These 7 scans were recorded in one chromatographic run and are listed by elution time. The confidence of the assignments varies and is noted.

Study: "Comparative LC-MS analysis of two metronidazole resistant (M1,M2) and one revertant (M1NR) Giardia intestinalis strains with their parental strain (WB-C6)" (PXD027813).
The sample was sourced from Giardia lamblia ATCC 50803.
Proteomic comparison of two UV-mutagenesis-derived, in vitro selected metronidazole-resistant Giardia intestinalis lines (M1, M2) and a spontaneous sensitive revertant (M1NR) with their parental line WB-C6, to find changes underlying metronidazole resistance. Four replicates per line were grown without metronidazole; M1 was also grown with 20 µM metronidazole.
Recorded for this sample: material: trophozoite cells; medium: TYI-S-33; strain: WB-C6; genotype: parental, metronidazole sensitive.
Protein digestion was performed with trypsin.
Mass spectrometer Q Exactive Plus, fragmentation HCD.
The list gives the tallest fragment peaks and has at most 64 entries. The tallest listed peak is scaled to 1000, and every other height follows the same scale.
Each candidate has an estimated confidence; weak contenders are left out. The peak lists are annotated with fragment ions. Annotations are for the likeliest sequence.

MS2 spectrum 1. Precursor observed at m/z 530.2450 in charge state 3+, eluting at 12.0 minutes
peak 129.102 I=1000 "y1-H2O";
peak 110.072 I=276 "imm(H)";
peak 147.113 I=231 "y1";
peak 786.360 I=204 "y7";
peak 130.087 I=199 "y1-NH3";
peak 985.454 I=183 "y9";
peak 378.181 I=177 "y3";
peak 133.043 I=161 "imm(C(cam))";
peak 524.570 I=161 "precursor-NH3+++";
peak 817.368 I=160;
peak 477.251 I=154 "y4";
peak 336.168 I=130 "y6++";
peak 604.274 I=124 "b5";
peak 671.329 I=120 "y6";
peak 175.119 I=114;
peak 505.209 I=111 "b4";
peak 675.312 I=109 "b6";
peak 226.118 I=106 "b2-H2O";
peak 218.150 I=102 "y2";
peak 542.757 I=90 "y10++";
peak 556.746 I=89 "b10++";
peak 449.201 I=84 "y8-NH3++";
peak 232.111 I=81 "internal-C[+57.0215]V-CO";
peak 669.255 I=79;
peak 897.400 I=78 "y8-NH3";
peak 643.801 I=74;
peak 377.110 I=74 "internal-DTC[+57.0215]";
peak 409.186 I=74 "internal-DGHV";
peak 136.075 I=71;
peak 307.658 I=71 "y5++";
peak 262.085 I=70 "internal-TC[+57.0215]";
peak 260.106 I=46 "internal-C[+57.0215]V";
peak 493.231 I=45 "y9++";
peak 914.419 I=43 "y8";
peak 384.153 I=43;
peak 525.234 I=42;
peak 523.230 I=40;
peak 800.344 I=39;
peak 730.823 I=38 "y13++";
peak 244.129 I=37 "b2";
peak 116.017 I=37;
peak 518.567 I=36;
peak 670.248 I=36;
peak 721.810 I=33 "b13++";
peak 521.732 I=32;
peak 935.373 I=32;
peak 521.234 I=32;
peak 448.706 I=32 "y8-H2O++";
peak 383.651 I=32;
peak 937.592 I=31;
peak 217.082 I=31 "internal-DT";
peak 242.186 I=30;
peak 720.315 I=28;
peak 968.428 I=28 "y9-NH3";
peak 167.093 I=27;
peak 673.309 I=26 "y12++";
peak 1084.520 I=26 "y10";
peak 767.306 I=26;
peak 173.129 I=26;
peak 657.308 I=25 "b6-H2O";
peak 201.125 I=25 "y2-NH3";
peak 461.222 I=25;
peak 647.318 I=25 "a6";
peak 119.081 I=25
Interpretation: KDTC[+57.0215]VAQDGHVC[+57.0215]AK (0.99)
Modifications: carbamidomethylation on C4 and carbamidomethylation on C12
Explained intensity: 81%
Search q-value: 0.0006
Protein: Tenascin-like protein (GL50803_0095162, A8BZA2)

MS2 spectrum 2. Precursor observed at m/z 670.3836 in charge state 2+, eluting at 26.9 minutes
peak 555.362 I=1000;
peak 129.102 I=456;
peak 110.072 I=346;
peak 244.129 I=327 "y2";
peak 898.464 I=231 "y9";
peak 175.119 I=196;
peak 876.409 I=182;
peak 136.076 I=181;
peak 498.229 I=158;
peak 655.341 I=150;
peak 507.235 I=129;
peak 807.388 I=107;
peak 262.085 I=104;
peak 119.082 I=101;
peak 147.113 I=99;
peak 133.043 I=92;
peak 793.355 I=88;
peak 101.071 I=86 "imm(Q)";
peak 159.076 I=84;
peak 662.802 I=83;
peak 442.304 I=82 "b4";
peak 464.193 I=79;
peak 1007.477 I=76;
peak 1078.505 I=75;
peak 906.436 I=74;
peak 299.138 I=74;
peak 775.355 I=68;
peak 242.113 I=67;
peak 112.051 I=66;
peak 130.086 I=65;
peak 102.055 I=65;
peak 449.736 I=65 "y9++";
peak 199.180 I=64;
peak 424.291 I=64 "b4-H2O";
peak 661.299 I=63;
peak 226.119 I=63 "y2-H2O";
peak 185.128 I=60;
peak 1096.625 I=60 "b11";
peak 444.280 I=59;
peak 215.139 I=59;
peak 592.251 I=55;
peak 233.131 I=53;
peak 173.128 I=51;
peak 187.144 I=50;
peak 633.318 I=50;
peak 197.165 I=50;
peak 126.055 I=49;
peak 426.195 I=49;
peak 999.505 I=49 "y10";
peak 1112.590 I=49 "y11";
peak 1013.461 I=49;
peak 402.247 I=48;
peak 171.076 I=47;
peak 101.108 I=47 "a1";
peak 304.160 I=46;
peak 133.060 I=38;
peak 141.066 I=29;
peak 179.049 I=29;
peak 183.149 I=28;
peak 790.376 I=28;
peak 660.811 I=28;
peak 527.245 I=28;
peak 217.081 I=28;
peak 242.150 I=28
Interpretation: KVLTPGDGVTKPQ (0.30); KVITPGDGVTKPQ (0.30)

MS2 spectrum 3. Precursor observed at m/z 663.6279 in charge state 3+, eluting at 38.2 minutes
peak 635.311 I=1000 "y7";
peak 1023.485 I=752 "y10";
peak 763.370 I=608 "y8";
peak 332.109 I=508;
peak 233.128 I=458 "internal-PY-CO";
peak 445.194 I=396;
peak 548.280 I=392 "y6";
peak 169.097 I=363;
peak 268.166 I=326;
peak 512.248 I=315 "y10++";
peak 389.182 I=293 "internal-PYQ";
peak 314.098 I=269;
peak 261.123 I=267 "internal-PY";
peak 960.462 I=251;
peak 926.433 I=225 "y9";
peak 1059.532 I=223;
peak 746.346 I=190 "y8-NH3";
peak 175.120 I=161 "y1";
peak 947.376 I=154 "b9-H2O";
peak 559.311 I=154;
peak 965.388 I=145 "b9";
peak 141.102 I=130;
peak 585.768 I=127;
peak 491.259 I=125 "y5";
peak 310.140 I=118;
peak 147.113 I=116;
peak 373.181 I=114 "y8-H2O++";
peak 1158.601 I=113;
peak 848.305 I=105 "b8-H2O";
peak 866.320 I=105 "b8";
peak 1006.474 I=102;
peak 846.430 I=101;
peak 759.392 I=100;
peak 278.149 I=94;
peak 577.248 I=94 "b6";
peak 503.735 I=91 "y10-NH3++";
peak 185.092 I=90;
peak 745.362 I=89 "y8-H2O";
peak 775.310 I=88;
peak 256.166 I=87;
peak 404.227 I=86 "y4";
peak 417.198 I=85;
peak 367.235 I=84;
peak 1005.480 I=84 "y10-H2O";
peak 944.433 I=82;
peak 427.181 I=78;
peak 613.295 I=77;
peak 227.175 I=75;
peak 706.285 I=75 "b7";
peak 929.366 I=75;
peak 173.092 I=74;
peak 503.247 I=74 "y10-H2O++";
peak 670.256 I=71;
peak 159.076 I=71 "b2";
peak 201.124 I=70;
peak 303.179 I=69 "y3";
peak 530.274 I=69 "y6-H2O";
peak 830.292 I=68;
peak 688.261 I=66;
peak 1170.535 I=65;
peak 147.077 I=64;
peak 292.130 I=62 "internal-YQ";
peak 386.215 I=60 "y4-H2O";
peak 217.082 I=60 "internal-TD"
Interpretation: TGTTTDEC[+57.0215]VPYQSGSTGAR picked at isotope +1 (0.99)
Modifications: carbamidomethylation on C8
Explained intensity: 57%
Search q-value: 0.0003

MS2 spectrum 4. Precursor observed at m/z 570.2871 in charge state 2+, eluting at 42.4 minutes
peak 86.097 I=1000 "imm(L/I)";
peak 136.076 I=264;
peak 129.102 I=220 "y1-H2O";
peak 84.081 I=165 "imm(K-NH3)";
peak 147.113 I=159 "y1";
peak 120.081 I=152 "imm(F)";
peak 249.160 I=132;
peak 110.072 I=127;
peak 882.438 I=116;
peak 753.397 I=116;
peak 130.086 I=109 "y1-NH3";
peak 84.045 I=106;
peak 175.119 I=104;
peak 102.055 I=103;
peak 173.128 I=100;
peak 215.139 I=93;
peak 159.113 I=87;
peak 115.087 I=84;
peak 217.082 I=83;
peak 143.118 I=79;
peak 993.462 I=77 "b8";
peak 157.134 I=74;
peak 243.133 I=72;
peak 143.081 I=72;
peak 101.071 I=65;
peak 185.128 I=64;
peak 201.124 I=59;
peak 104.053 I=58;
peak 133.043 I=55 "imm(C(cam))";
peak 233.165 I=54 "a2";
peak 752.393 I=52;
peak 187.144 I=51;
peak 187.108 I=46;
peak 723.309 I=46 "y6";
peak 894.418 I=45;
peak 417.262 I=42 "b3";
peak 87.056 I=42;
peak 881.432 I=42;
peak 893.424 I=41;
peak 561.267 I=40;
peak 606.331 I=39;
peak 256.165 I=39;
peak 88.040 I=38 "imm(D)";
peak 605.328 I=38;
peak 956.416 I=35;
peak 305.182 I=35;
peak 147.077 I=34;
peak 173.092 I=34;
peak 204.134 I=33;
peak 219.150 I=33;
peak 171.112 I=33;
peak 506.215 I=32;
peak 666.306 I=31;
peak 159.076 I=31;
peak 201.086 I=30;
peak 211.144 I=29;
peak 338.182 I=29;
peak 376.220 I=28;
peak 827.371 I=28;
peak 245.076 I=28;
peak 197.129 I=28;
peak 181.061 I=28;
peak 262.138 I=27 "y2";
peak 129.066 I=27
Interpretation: LFRPFC[+57.0215]GDK (0.30)

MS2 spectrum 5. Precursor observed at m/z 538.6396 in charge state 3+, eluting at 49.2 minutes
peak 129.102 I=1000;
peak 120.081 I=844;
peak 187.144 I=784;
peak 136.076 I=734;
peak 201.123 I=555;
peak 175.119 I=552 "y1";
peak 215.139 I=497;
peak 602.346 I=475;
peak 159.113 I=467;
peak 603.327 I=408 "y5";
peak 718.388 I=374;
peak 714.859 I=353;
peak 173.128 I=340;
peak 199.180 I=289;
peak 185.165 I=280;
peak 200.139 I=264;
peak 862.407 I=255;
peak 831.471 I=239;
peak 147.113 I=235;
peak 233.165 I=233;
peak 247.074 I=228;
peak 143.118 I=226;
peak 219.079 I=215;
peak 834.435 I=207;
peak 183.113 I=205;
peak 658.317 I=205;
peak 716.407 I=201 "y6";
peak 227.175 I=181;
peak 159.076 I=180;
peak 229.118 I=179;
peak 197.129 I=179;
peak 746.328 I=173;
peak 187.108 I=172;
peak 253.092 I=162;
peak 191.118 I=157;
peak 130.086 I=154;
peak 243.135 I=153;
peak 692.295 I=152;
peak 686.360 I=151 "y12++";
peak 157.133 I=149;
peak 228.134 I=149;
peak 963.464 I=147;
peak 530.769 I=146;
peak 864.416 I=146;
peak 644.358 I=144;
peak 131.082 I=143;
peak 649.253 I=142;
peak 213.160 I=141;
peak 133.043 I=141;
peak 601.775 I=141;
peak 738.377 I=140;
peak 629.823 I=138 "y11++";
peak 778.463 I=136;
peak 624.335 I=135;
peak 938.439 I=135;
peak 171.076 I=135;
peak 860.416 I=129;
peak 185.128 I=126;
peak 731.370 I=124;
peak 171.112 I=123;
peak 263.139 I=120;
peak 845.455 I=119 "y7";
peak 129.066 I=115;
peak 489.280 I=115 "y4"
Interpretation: KLLGLDQELNDAKR picked at isotope +1 (0.90)
Modifications: none
Explained intensity: 11%
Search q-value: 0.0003
Protein: Ankyrin repeat protein 1 (GL50803_00113622, A8BKY7)

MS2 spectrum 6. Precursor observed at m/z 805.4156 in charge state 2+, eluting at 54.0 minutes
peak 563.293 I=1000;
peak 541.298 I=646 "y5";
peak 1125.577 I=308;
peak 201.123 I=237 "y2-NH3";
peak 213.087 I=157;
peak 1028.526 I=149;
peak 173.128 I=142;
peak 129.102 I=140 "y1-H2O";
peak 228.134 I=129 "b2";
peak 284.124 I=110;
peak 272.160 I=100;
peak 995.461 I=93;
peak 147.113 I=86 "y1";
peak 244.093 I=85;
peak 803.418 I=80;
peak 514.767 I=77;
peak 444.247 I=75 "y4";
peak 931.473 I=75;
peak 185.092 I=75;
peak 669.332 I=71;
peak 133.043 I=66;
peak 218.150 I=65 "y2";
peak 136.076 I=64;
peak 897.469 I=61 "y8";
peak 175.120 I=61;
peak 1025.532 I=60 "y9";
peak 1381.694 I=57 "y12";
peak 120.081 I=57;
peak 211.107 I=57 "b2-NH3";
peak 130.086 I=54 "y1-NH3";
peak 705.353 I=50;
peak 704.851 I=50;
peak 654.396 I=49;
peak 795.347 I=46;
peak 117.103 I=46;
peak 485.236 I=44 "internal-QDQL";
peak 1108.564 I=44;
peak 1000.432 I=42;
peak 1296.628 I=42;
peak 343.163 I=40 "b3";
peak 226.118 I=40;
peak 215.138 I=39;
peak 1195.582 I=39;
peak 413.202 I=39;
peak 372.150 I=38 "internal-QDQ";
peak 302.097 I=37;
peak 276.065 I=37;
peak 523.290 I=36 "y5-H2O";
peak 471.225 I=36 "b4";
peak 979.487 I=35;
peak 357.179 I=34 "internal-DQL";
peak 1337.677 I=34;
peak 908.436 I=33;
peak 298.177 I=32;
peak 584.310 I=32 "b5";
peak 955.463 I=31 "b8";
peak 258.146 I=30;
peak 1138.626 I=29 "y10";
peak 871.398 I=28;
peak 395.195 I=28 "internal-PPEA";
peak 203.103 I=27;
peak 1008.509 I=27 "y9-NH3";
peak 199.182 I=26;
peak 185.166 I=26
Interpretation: VQDQLQNELPPEAK picked at isotope +1 (0.99)
Modifications: none
Explained intensity: 36%
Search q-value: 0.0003
Protein: tRNA/rRNA cytosine-C5-methylase (GL50803_003985, A8BA69)

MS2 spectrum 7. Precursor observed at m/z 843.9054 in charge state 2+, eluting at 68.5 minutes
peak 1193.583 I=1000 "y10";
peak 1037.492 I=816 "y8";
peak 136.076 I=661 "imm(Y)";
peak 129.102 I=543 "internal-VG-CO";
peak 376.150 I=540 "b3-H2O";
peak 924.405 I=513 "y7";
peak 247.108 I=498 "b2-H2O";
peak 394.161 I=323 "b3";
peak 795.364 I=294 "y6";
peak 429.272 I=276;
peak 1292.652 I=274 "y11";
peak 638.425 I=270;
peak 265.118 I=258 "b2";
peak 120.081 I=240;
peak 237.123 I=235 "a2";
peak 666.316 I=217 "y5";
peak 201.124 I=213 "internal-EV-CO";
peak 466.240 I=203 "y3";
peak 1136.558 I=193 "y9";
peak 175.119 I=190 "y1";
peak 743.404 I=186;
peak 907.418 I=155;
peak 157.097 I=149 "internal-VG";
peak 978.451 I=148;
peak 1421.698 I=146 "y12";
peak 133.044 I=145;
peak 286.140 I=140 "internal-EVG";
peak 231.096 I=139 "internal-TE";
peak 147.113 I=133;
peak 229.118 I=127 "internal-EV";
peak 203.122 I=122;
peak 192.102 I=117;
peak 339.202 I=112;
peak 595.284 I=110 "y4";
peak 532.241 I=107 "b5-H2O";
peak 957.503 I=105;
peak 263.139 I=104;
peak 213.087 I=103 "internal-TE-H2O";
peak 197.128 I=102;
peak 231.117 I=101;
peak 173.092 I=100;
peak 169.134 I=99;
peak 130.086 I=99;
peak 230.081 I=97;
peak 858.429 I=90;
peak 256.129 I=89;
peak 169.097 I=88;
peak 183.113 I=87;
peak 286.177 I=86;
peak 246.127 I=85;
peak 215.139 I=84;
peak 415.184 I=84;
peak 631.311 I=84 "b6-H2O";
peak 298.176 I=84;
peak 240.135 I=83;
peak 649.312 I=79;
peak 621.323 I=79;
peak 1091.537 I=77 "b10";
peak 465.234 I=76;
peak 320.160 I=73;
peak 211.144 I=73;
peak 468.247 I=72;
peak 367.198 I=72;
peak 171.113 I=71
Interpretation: YTEVGVIEEAEYQR picked at isotope +1 (0.99)
Modifications: none
Explained intensity: 66%
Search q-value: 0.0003
Protein: Kinase, NEK (GL50803_0024321, A8BUH6)